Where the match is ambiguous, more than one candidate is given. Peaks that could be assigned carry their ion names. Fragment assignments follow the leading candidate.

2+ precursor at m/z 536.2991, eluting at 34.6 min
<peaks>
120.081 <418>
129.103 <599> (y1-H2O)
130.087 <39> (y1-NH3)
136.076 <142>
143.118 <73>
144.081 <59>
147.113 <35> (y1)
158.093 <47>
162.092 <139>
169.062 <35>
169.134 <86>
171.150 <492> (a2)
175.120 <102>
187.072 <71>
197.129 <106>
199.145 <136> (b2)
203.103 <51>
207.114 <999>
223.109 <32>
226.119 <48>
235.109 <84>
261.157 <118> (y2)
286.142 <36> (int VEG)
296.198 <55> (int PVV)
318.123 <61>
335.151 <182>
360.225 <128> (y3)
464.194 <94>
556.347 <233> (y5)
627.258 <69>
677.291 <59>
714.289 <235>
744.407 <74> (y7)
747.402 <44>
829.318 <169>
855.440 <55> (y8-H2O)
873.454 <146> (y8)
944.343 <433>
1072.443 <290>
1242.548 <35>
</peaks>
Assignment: VVEGMPVVNK, probability 99%
PTMs: none
Theoretical neutral mass: 1070.5794 Da
Precursor error: +3.9 ppm
Explained intensity: 34%
Bond coverage: 6 of 9
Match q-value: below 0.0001
Observed mass: 1070.584 Da
Order not fixed by the main ion series: G4-M5, P6-V7
Probable second peptide in the scan: SFEGIKDDSYEC[Carbamidomethyl]R (3+), giving y1 (175.120), b2 (235.109), y2 (335.151), y3 (464.194), y4 (627.258), y5 (714.289), y6 (829.318), y7 (944.343), y8 (1072.443), y10 (1242.548)

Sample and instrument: Sample conditions: material: cell pellet. The digest was prepared with trypsin. These spectra were measured on Q Exactive.